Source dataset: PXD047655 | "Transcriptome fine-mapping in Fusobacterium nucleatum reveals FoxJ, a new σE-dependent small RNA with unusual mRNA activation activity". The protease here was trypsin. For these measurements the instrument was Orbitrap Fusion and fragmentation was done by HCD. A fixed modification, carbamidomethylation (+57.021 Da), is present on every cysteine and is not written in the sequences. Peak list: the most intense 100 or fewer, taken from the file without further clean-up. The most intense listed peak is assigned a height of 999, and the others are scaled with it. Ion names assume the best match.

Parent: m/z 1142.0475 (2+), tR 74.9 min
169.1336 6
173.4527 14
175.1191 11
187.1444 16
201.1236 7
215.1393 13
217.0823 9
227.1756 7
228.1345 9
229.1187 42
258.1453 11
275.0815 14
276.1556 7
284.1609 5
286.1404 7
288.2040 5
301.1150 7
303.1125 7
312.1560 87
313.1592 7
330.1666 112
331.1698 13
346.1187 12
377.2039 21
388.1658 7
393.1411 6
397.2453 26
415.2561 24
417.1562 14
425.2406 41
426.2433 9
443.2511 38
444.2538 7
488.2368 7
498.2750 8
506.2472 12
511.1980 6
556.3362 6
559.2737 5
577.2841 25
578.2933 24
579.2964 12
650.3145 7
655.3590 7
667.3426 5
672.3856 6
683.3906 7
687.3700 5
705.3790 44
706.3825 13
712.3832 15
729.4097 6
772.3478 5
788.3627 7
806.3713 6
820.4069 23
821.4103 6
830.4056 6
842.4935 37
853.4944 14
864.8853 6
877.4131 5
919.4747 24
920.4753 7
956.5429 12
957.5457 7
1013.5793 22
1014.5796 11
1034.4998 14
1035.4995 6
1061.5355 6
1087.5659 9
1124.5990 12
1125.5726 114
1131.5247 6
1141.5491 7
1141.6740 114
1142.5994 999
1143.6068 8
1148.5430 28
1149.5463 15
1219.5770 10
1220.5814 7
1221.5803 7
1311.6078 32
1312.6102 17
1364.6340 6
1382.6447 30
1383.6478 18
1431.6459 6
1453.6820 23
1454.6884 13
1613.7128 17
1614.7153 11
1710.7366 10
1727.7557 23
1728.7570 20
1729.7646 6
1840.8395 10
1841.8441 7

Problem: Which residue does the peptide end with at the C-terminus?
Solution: Lysine (K).

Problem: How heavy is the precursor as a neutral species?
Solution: Using (m/z − 1.00728) × 2, the mass is 2282.080 Da.

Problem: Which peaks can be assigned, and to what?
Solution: y2 +EK 276.1556, y3 +T 377.2039, y4 +E 506.2472, y5 +A 577.2841, y6 +K 705.3790, y7 +D 820.4069, y8 +V 919.4747, y9 +D 1034.4998, y10 +N 1148.5430, y11 +Y 1311.6078, y12 +A 1382.6447, y13 +A 1453.6820, y14 +C 1613.7128, y15 +N 1727.7557, y16 +I 1840.8395, b2 +ID 229.1187, b3 +T 330.1666, b4 +I 443.2511, b5 +I 556.3362, b7 +NC 830.4056, y2-H2O 258.1453, y4-H2O 488.2368, y5-H2O 559.2737, y6-H2O 687.3700, y10-NH3 1131.5247, y15-NH3 1710.7366, b3-H2O 312.1560, b4-H2O 425.2406, a2 201.1236, a4 415.2561, int TI-CO 187.1444, int TI 215.1393, int DT 217.0823, int II 227.1756, int IN 228.1345, int NC 275.0815, int CAA 303.1125, int NCA 346.1187, int INC 388.1658, int YND 393.1411, int NCAA 417.1562, b3-H2O iso1 313.1592, b3 iso1 331.1698, b4-H2O iso1 426.2433, b4 iso1 444.2538, y6 iso1 706.3825, y7 iso1 821.4103, y8 iso1 920.4753, y9 iso1 1035.4995, y10 iso1 1149.5463, y11 iso1 1312.6102, y12 iso1 1383.6478, y13 iso1 1454.6884, y14 iso1 1614.7153, y15 iso1 1728.7570, y15 iso2 1729.7646, y16 iso1 1841.8441

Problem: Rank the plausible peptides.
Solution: IDTIINCAAYNDVDKAETEK
Confidence in the match: 99%
Alternative assignments: none close

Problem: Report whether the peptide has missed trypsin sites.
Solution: 1 missed: after K15.

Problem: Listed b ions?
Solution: b2, b3, b4, b5 and b7.